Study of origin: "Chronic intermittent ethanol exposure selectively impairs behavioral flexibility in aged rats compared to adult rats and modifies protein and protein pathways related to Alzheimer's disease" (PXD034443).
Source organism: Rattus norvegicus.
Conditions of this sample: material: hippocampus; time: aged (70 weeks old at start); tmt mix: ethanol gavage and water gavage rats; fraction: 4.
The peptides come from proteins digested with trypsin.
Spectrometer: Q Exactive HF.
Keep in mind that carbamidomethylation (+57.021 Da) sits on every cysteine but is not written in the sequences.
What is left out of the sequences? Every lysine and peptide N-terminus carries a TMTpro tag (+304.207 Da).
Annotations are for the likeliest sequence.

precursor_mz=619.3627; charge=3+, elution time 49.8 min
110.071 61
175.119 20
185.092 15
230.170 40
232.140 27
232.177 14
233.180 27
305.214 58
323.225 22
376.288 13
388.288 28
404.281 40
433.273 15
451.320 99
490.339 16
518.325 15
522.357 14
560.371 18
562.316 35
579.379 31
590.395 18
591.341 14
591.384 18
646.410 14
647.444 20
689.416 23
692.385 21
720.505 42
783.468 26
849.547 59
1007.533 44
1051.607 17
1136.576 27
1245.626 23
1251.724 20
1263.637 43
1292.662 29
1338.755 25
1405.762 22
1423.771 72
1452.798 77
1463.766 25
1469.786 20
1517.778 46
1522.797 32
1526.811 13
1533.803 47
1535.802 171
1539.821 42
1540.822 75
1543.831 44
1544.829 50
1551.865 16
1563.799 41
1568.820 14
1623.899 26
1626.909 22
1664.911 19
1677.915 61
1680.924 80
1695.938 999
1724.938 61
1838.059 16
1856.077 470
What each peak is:
mz,ion
451.32,y1+
720.51,y3+
849.55,y4+
1051.61,y6+
1251.72,y8+
1338.76,y9+
1452.80,y10+
404.28,b1+
518.33,b2+
692.39,b4+
1007.53,b7+
1136.58,b8+
1405.76,b10+
590.40,y2-NH3+
376.29,a1+
1856.08,prec+
305.21,tag ion
Plausible peptides:
#1 VNSSLSDELRK | near certain, 99%
Modifications: only the fixed ones
Elemental formula: C67[13C]14H140N18[15N]4O26
Monoisotopic mass: 1855.0660 Da
Error: +0.1 ppm
Matched intensity: 29%
Bonds covered: 8 of 10
Protein match: ARF GTPase-activating protein GIT1 (Git1, Q9Z272)
Residues: 455-465
Protein's organism: Rattus norvegicus